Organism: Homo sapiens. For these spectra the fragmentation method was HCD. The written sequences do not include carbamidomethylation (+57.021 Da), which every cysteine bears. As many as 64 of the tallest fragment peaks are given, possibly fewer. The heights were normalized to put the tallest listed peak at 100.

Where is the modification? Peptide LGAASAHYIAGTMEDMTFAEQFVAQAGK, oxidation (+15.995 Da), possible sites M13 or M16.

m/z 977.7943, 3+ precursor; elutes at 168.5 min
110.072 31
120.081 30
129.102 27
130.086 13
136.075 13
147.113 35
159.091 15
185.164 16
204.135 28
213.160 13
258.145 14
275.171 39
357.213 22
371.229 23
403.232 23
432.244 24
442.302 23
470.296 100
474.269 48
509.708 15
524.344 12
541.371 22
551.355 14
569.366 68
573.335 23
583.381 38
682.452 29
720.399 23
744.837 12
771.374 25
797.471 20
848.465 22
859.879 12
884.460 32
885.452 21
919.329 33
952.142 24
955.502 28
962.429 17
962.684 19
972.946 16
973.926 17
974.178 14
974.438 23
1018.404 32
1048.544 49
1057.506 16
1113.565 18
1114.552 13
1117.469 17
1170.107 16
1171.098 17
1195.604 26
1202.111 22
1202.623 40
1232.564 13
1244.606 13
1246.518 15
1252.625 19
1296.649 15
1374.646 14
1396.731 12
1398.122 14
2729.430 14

Modification site M16, peptide LGAASAHYIAGTMEDM[+15.9949]TFAEQFVAQAGK. Take b15++ at 744.837 and b13 at 1244.606: this evidence fits M16 and not M13.

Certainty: secure
Labelled peaks: 147.113 y1; 204.135 y2; 275.171 y3; 403.232 y4; 474.269 y5; 573.335 y6; 720.399 y7; 848.465 y8; 1048.544 y10; 1195.604 y11; 1296.649 y12; 771.374 b8; 884.460 b9; 955.502 b10; 1113.565 b12; 1244.606 b13; 744.837 b15++; 129.102 y1-H2O; 130.086 y1-NH3; 258.145 y3-NH3; 859.879 b17-H2O++; 110.072 imm H; 120.081 imm F; 136.075 imm Y